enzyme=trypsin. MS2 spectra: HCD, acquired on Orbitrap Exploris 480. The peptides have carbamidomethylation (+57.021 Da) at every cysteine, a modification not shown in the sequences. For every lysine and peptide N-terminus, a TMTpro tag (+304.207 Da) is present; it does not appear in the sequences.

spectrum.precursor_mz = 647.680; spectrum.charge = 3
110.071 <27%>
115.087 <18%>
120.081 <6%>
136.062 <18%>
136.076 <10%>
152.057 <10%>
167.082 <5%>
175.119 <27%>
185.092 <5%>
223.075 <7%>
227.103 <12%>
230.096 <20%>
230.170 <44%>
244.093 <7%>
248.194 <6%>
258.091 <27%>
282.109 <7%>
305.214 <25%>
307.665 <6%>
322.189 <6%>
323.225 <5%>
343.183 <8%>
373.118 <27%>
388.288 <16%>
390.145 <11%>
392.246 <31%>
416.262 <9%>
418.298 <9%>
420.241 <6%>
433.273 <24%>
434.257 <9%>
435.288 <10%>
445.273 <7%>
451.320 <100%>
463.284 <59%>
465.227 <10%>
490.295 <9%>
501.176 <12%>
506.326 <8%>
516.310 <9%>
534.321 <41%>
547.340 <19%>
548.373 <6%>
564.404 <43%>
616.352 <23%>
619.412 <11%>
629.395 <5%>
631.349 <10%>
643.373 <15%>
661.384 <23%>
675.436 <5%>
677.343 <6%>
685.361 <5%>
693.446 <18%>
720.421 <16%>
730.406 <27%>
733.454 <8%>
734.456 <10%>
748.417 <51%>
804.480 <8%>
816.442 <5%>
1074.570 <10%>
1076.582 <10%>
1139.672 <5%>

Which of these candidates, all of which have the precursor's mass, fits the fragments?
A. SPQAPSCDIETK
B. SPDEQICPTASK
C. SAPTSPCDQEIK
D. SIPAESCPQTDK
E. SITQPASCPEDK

Best fit: C
Matched b and y ions per candidate: 2 for A, 2 for B, 7 for C, 2 for D and 2 for E.

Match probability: 0.99
Peak annotations:
| m/z | ion |
|---|---|
| 451.320 | y1 |
| 564.404 | y2 |
| 693.446 | y3 |
| 392.246 | b1 |
| 463.284 | b2 |
| 661.384 | b4 |
| 748.417 | b5 |
| 675.436 | y3-H2O |
| 804.480 | y4-NH3 |
| 445.273 | b2-H2O |
| 643.373 | b4-H2O |
| 730.406 | b5-H2O |
| 435.288 | a2 |
| 720.421 | a5 |
| 373.118 | PCD internal |
| 501.176 | PCDQ internal |
| 305.214 | tag ion |